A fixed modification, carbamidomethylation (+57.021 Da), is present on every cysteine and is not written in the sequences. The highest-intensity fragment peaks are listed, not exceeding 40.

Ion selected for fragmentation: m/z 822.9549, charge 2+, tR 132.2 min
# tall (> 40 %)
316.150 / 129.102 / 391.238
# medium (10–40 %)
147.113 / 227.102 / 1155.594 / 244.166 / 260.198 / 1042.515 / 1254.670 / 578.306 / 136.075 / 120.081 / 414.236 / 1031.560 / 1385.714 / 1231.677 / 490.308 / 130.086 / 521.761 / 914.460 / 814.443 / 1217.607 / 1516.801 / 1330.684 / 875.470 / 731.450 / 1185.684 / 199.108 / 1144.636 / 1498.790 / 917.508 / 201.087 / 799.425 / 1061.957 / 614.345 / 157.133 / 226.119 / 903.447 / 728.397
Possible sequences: {"KGLDSLNADQLVMLK": "99%"}
Modified residues: none; Chemical formula: C71H125N19O23S; Explained intensity: 74%; Organism: Staphylococcus aureus; Residues whose order the peaks leave open: G2-D4
Annotated peaks: y(1)-H2O = 129.102 | y(1)-NH3 = 130.086 | y(1) = 147.113 | y(2) = 260.198 | internal-LDS = 316.150 | y(3) = 391.238 | b(4) = 414.236 | y(4) = 490.308 | b(10)^2+ = 521.761 | b(11)^2+ = 578.306 | b(6) = 614.345 | b(7) = 728.397 | y(6) = 731.450 | b(8) = 799.425 | p-NH3^2+ = 814.443 | b(9) = 914.460 | y(8) = 917.508 | y(9) = 1031.560 | b(10) = 1042.515 | y(10) = 1144.636 | b(11) = 1155.594 | y(11) = 1231.677 | b(12) = 1254.670 | b(13) = 1385.714 | b(14) = 1498.790 | y(14) = 1516.801

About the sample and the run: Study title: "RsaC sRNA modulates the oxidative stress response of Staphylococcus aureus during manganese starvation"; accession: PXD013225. The biological material was derived from Staphylococcus aureus. Conditions of this sample: material: cytoplasmic proteins; method: label-free nanoLC-MS/MS. Protease for the digest: trypsin.